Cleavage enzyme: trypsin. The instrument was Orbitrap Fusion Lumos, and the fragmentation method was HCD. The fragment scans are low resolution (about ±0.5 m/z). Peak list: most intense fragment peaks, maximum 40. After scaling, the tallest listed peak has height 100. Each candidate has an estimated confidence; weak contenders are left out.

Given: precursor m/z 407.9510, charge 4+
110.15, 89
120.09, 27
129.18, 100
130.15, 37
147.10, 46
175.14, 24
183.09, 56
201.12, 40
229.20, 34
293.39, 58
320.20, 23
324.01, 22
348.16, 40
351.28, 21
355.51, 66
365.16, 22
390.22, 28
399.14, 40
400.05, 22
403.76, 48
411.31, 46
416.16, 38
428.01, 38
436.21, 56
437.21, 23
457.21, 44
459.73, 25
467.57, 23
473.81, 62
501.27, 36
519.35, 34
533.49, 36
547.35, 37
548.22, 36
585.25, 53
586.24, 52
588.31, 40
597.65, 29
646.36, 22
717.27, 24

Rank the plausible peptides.
[Gln->pyro-Glu]-QVHSTERPFKC[Carbamidomethyl]EK (99%)

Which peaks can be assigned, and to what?
imm H 110.15
imm F 120.09
y1-H2O 129.18
y1 147.10
a2 183.09
a3 320.20
b3 348.16
prec-H2O++++ 403.76
b7++ 411.31
y10+++ 428.01
y3 436.21
y3 13C 437.21
b8++ 459.73
b9++ 533.49
y8++ 547.35
b10++ or y9++ 597.65

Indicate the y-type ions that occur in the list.
y1, y3, y8 and y10.

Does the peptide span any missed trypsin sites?
Missed cleavages: 1; C-terminal to K10.

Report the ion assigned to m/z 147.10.
The ion observed at m/z 147.10 is y1. It represents the last residue (K), charge 1+.

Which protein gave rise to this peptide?
Myc-associated zinc finger protein (Maz, P56671), residues 358 to 370.